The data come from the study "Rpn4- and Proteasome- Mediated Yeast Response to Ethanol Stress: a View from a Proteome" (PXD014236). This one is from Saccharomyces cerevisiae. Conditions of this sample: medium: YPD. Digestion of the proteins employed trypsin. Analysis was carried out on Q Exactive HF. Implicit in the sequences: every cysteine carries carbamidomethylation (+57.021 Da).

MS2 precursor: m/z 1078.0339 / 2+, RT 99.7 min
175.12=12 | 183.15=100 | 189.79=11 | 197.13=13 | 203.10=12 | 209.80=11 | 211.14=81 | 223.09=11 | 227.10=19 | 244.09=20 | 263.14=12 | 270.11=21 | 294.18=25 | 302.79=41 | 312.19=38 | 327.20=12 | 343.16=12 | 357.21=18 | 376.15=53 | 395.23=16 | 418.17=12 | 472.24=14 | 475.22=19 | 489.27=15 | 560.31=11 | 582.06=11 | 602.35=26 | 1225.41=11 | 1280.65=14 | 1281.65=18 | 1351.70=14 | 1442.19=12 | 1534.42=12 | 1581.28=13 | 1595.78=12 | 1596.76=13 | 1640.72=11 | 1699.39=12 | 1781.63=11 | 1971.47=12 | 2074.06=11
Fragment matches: y4 (489.27), y5 +L (602.35), y11 (1280.65), b2 +PI (211.14), b3 +T (312.19), b5 +TF (560.31), y3-H2O (357.21), y4-NH3 (472.24), b3-H2O (294.18), b4-H2O (395.23), a2 (183.15), internal-TT (203.10), internal-NE (244.09), internal-YV (263.14), internal-VLN (327.20), internal-NEV (343.16), internal-PDY (376.15), internal-PDYV (475.22), y11+i (1281.65)
Peptide candidates:
1. PITTFDEAGFPDYVLNEVK (confidence 90%)
Calculated monoisotopic mass: 2154.0521 Da
Error: +0.5 ppm
Explained intensity: 63%
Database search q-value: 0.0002
Protein match: ATP-dependent RNA helicase DBP2 (DBP2, P24783)
Position in protein: 111-129
Observed mass: 2154.053 Da
Residues whose order the peaks leave open: P1-I2, T4-F5, D6-A8, G9-V14, N16-K19